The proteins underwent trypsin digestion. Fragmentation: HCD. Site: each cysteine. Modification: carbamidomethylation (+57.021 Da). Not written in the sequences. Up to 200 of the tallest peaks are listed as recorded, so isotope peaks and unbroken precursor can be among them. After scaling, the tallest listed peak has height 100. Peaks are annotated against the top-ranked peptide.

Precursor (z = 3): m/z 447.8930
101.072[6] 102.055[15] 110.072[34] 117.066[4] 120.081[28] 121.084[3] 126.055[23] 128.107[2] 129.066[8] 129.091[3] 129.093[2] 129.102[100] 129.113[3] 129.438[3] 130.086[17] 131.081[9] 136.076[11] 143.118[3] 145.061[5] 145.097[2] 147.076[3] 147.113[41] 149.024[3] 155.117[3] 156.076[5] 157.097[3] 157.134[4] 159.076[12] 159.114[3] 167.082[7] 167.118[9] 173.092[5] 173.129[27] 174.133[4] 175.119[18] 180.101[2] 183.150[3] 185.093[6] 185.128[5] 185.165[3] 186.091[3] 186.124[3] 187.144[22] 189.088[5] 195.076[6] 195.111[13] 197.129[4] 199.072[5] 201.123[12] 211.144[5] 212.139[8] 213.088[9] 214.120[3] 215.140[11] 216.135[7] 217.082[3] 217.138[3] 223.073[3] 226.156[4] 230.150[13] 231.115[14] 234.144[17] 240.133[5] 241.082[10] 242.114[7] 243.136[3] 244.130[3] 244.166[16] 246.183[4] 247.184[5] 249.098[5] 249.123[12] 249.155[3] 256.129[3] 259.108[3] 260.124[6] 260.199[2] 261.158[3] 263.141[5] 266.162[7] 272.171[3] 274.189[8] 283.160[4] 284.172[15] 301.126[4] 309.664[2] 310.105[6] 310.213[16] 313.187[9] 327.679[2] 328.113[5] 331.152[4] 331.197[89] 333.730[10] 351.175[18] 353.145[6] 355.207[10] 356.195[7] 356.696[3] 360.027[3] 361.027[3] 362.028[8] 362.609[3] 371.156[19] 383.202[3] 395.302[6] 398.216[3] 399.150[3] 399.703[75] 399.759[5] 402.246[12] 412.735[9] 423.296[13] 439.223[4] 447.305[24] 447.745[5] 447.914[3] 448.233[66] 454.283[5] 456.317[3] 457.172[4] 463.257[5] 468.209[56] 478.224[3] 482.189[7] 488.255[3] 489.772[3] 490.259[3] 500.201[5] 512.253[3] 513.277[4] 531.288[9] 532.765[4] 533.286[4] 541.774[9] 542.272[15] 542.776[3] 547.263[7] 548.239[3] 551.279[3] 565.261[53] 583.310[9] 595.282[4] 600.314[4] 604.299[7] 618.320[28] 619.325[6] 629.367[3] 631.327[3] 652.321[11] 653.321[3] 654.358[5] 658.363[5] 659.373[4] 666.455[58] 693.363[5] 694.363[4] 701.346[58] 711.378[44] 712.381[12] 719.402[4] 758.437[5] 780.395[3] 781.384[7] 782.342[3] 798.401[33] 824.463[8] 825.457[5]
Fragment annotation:
129.102 → y1-H2O
711.378 → y7
147.113 → y1
110.072 → Imm-H
130.086 → y1-NH3
102.055 → a1
284.172 → y2
712.381 → y7 M+1
241.082 → b2-H2O
355.207 → y3
412.735 → y8²⁺
824.463 → y8
266.162 → y2-H2O
356.195 → y7²⁺
693.363 → y7-H2O
328.113 → b3-H2O
654.358 → y6
463.257 → y9²⁺
454.283 → y4
500.201 → b5-H2O
283.160 → y5-H2O²⁺
533.286 → y11-H2O²⁺
694.363 → y7-H2O M+1
489.772 → y10-H2O²⁺
490.259 → y10-NH3²⁺
399.150 → b4-H2O
356.696 → y7²⁺ M+1
327.679 → y6²⁺
Putative IDs:
#1 EESATLGAEVAHK (0.99)
Mods: none; Formula: C56H92N16O22; Calculated mass: 1340.6572 Da; Cleavages seen: 8 of 12; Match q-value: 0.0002